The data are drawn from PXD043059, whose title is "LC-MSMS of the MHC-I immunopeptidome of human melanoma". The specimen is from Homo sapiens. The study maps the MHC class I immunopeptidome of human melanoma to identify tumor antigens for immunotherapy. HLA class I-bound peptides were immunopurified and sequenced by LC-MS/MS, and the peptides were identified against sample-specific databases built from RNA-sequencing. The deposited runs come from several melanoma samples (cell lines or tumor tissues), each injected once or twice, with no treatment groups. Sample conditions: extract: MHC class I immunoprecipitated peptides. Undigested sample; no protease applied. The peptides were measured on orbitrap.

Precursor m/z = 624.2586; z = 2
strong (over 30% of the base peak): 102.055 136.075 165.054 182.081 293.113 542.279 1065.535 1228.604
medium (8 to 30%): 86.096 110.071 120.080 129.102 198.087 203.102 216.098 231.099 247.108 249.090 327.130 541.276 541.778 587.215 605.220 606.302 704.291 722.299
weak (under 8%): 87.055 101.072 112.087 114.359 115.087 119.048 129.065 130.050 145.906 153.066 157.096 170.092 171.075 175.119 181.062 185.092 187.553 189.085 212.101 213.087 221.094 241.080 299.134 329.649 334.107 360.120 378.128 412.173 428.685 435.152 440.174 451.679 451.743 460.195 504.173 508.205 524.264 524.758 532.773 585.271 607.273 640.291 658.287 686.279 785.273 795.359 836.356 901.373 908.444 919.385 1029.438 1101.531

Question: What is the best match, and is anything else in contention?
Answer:
* M[Oxidation]TEGSTVNTEY | 99%

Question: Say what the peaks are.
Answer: 87.06 [Imm-N] | 102.06 [Imm-E] | 136.08 [Imm-Y] | 182.08 [y1] | 185.09 [b2-CH4SO] | 221.09 [a2] | 249.09 [b2] | 293.11 [y2-H2O] | 360.12 [b3-H2O] | 378.13 [b3] | 412.17 [y3] | 435.15 [b4] | 504.17 [b5-H2O] | 508.21 [y4-H2O] | 605.22 [b6-H2O] | 607.27 [y5-H2O] | 704.29 [b7-H2O] | 722.30 [b7] | 795.36 [y7-H2O] | 836.36 [b8] | 919.39 [b9-H2O]

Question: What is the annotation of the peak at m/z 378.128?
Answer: The ion observed at m/z 378.128 is b3. It represents the first 3 residues (MTE), charge 1+.

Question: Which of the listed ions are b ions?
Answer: b2, b3, b4, b7 and b8.

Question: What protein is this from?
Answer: Testis-expressed protein 15 (TEX15, Q9BXT5), residues 1479 to 1489.

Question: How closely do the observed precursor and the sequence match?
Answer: Theory gives m/z 624.2585; the error is then +0.2 ppm.